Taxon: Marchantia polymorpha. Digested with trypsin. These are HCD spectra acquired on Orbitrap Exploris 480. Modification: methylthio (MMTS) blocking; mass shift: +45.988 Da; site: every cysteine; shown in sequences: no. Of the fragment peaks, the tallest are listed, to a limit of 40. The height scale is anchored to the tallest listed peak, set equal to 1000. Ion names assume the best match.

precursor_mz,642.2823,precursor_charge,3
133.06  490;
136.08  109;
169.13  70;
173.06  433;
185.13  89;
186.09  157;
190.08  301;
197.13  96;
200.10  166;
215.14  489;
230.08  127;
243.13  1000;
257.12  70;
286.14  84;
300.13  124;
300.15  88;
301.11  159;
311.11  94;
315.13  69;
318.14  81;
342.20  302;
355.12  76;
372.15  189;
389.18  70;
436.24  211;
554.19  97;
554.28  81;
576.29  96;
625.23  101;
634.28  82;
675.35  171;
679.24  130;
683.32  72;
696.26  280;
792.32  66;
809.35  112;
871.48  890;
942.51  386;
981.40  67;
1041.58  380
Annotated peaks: 133.06 is y1 +N, 190.08 is y2 +G, 318.14 is y3 +Q, 389.18 is y4 +A, 311.11 is b2 +YM(ox), 554.19 is b4 +NE, 625.23 is b5 +A, 696.26 is b6 +A, 809.35 is b7 +L, 981.40 is b9 +GD, 173.06 is y2-NH3, 300.13 is y3-H2O, 301.11 is y3-NH3, 372.15 is y4-NH3, 679.24 is b6-NH3, 792.32 is b7-NH3, 257.12 is internal-ANA, 286.14 is internal-LGD, 300.15 is internal-DAI, 315.13 is internal-NEA, 136.08 is Y immonium
Call: YM(ox)NEAALGDANADAIAQGN
Assignment confidence: near certain
Could also be: -
PTMs: oxidation on M2; Chemical formula: C78H121N23O32S; Matched intensity: 39%; Cleavages seen: 10 of 18; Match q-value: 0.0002; Neutral mass: 1923.825 Da; Termini: one end was not made by the enzyme; Stretches of unproven order: Y1-M2, N3-E4, G8-D9, A10-I15